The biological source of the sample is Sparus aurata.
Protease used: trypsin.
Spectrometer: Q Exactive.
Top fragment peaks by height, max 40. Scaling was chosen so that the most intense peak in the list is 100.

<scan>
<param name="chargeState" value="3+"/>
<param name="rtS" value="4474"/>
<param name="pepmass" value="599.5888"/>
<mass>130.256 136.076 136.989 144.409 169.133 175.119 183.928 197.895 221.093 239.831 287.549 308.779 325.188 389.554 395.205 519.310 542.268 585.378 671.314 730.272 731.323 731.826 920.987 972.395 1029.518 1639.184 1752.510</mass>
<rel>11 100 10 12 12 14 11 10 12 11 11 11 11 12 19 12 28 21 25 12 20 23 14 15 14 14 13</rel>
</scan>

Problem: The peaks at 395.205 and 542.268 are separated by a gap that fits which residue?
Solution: The gap amounts to 147.063; the matching residue is phenylalanine (F) at residue mass 147.068.

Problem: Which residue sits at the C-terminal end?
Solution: R = arginine.

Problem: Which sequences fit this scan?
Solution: {"YGDFRADDADEFGYR": "high"}

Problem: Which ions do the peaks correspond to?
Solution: [(175.119, "y1"), (395.205, "y3"), (542.268, "y4"), (671.314, "y5"), (972.395, "y8"), (731.323, "y12^2"), (221.093, "b2"), (136.076, "immonium Y"), (731.826, "y12^2 isotope")]

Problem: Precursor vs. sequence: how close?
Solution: The m/z calculates to 599.5885, so the error is +0.4 ppm.

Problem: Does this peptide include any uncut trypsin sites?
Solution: Count: 1. Location: after R5.

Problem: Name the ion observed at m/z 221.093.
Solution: The ion at m/z 221.093 is b2, corresponding to the first 2 residues (YG), charge 1+.

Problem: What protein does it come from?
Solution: Staphylococcal nuclease domain-containing protein (SND1, A0A671Z3A8), residues 896 to 910.